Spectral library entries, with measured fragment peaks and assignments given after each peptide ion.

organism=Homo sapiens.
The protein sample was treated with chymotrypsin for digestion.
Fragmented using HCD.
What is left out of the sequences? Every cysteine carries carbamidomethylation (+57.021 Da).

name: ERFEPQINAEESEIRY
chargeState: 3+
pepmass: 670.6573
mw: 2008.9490
peaks:
  173.129: 148
  182.082: 210  # y1
  199.181: 187
  201.124: 145
  226.119: 139  # internal-PQ
  227.176: 161
  228.135: 594  # internal-IN
  233.165: 146
  239.103: 105
  261.160: 176
  338.183: 119  # y2
  341.219: 280
  394.192: 131  # b6++
  435.214: 191
  451.268: 185  # y3
  469.290: 161
  543.274: 186  # b9++
  562.264: 505  # b4
  562.300: 109  # y4-H2O
  568.358: 348
  599.281: 148  # b10-NH3++
  639.395: 410
  667.343: 432  # y5
  778.376: 130  # y6-H2O
  787.375: 999  # b6
  795.402: 433
  796.389: 561  # y6
  799.427: 159
  869.420: 250
  870.964: 134
  872.465: 132  # a7
  900.460: 320  # b7
  925.429: 542  # y7
  928.470: 120
  996.466: 434  # y8
  1014.504: 144  # b8
  1080.535: 172
  1093.483: 108  # y9-NH3
  1100.518: 314
  1110.509: 491  # y9
Certainty: 99%

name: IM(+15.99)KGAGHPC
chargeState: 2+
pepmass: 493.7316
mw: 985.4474
peaks:
  110.072: 104  # Imm-H
  116.071: 142
  129.103: 293
  169.134: 77
  173.092: 78
  178.316: 100
  179.049: 125  # y1
  180.102: 378
  197.129: 108  # b2-CH4SO
  230.114: 225
  247.112: 534
  255.109: 77
  261.127: 224  # b2
  272.136: 105
  276.102: 999  # y2
  323.147: 144  # internal-GAGH
  347.168: 286
  363.142: 95
  363.672: 138  # y7++
  379.210: 203
  405.191: 146  # y8-CH4SO++
  413.277: 195
  419.715: 87
  437.190: 358  # y8++
  450.598: 132
  451.242: 270
  458.262: 101
  461.733: 327  # parent-CH4SO++
  475.279: 75
  477.211: 491
  485.261: 267
  487.300: 76
  488.293: 82
  598.242: 400  # y6
  598.278: 107
  611.345: 98
  647.364: 272  # b7-CH4SO
  711.362: 187  # b7
  726.337: 641  # y7
  730.422: 92
Certainty: 99%

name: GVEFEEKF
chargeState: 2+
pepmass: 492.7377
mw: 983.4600
peaks:
  102.055: 84  # Imm-E
  120.081: 100  # Imm-F
  129.103: 999  # a2
  132.102: 44
  157.098: 332  # b2
  166.087: 83  # y1
  201.124: 22
  226.119: 27
  231.113: 115
  240.135: 189
  241.083: 32  # internal-EE-H2O
  249.124: 55  # internal-EF-CO
  258.145: 56  # a3
  259.093: 56  # internal-EE
  259.108: 69  # internal-EF-H2O
  277.119: 74  # internal-EF
  286.141: 53  # b3
  294.182: 174  # y2
  354.178: 47
  369.178: 32  # internal-EEK-H2O
  387.188: 21  # internal-EEK
  388.151: 61  # internal-EFE-H2O
  405.215: 66  # y3-H2O
  406.162: 74  # internal-EFE
  423.225: 109  # y3
  428.288: 37
  466.315: 26
  516.247: 33
  534.257: 106  # y4-H2O
  535.205: 29  # internal-EFEE
  552.268: 93  # y4
  680.411: 28
  699.336: 175  # y5
  759.401: 52
  771.462: 32
  800.464: 22
  810.368: 93  # y6-H2O
  828.379: 207  # y6
  854.476: 24
  886.490: 28
Certainty: 99%